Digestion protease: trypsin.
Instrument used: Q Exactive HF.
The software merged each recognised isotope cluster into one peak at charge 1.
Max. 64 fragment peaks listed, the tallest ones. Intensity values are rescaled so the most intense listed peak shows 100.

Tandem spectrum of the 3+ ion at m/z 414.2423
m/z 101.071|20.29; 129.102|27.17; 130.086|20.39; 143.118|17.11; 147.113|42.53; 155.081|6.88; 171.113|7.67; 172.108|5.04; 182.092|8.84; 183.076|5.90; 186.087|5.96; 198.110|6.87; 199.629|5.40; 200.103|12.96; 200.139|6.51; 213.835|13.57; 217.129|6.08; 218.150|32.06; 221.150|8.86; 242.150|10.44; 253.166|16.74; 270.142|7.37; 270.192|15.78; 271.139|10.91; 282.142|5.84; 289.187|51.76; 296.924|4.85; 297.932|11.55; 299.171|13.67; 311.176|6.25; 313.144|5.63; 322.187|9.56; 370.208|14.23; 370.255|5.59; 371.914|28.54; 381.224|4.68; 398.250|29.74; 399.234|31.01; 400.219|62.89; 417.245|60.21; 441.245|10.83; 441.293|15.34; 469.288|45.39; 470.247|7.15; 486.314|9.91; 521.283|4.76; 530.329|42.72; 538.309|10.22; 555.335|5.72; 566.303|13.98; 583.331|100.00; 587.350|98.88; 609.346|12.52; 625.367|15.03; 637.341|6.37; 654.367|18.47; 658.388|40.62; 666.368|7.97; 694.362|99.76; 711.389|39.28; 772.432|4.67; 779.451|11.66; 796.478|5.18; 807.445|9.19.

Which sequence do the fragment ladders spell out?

Precursor at m/z 414.2423 and 3+, hence neutral mass 1239.705 Da.

y series, read from the C-terminus, beginning at water plus a proton (19.018):
y1 147.113: +128.095 = K
y2 218.150: +71.037 = A
y3 289.187: +71.037 = A
y4 417.245: +128.058 = Q
y5 530.329: +113.084 = L/I
y6 587.350: +57.021 = G
y7 658.388: +71.038 = A
y8 772.432: +114.044 = N
Step from the final y ion to the whole peptide (MH+): 468.28 = a stretch that the mass alone does not identify

The b series is read from the N-terminus and starts from a proton (1.007):
b2 270.192: +269.185 = a gap consistent with L/I + R
b3 398.250: +128.058 = Q
b4 469.288: +71.038 = A
b5 583.331: +114.043 = N
b6 654.367: +71.036 = A
b7 711.389: +57.022 = G

Combined: [gap 269.185]QANAGLQAAK. These steps give only the mass of each gap. Mass does not tell L from I, so L stands for either.

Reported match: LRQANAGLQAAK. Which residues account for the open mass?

Gap 269.185 -> LR (269.185)
The whole peptide comes to 1239.705 Da, against 1239.705 measured.

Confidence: near certain, 99%
Peak identities: 101.07 (imm. Q) | 129.10 (y1-H2O) | 130.09 (y1-NH3) | 143.12 (internal-GL-CO) | 147.11 (y1) | 171.11 (internal-GL) | 172.11 (internal-QA-CO) | 186.09 (internal-AN) | 199.63 (b3 2+) | 200.10 (internal-QA) | 200.14 (y2-H2O) | 218.15 (y2) | 242.15 (internal-LQ) | 253.17 (b2-NH3) | 270.19 (b2) | 271.14 (internal-QAA) | 289.19 (y3) | 299.17 (internal-GLQ) | 370.21 (internal-AGLQ) | 370.26 (a3) | 381.22 (b3-NH3) | 398.25 (b3) | 399.23 (y4-H2O) | 400.22 (y4-NH3) | 417.25 (y4) | 441.29 (a4) | 469.29 (b4) | 470.25 (internal-RQAN) | 530.33 (y5) | 555.34 (a5) | 566.30 (b5-NH3) | 583.33 (b5) | 587.35 (y6) | 637.34 (b6-NH3) | 654.37 (b6) | 658.39 (y7) | 694.36 (b7-NH3) | 711.39 (b7) | 772.43 (y8) | 807.45 (b8-NH3)